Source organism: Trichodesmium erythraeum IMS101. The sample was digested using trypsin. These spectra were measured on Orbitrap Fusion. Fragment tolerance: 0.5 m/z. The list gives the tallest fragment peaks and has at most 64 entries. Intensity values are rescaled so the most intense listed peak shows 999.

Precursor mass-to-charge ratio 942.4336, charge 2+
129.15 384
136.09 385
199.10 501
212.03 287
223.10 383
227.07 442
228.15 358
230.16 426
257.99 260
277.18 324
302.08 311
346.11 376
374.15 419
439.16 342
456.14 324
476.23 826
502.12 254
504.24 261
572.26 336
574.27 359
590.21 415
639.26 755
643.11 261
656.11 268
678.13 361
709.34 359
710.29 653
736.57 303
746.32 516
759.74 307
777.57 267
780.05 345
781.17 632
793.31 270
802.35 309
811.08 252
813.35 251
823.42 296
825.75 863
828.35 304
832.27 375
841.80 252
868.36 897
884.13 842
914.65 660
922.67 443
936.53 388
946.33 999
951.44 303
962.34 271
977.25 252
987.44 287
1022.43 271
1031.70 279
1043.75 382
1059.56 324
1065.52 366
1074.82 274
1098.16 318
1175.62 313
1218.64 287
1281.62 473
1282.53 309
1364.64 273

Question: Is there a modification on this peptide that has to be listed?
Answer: Yes, report oxidation on M5.

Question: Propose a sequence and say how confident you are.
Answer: DNPEM[Oxidation]TDELLAYSLEK
Confidence: 99%

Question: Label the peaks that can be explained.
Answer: 476.23 y4+ | 639.26 y5+ | 710.29 y6+ | 823.42 y7+ | 936.53 y8+ | 1065.52 y9+ | 1281.62 y11+ | 828.35 y14++ | 230.16 b2+ | 456.14 b4+ | 129.15 y1-H2O+ | 212.03 b2-H2O+ | 136.09 Imm-Y | 1282.53 y11+ iso1

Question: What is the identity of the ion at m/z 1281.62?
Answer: m/z 1281.62: y11+, the last 11 residues (TDELLAYSLEK), charge 1+.